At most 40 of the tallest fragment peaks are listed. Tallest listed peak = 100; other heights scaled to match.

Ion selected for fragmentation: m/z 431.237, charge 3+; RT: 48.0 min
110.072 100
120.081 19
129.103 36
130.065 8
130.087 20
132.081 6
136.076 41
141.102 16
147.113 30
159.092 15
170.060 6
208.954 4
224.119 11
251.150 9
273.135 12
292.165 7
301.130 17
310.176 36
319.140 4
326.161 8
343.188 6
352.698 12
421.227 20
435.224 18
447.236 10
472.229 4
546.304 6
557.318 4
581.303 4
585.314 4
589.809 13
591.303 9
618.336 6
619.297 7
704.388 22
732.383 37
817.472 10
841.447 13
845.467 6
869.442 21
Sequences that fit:
- LWREFLHYK: 0.99
PTMs: none; Elemental formula: C64H90N16O13; Cleavages seen: 6 of 8; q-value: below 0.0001; Protein match: Alpha-2-macroglobulin receptor-associated protein (Lrpap1, P55302); Taxon: Mus musculus
Explained peaks:
110.072 100 immonium H
120.081 19 immonium F
129.103 36 y(1)-H2O
130.065 8 n/a
130.087 20 y(1)-NH3
132.081 6 n/a
136.076 41 immonium Y
141.102 16 n/a
147.113 30 y(1)
159.092 15 immonium W
170.060 6 n/a
208.954 4 n/a
224.119 11 y(3) 2+
251.150 9 int. LH
273.135 12 int. HY-CO
292.165 7 y(2)-H2O
301.130 17 int. HY
310.176 36 y(2)
319.140 4 n/a
326.161 8 n/a
343.188 6 int. WR
352.698 12 n/a
421.227 20 n/a
435.224 18 n/a
447.236 10 y(3)
472.229 4 int. WRE
546.304 6 int. REFL
557.318 4 a(4)
581.303 4 n/a
585.314 4 b(4)
589.809 13 y(8) 2+
591.303 9 n/a
618.336 6 n/a
619.297 7 int. WREF
704.388 22 a(5)
732.383 37 b(5)
817.472 10 a(6)
841.447 13 n/a
845.467 6 b(6)
869.442 21 n/a

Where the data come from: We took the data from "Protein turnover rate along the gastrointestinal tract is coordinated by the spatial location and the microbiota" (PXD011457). Taxon: Mus musculus. Sample details: fraction: SAX fraction pH 3. Digest: trypsin. Precursor fragmentation: HCD.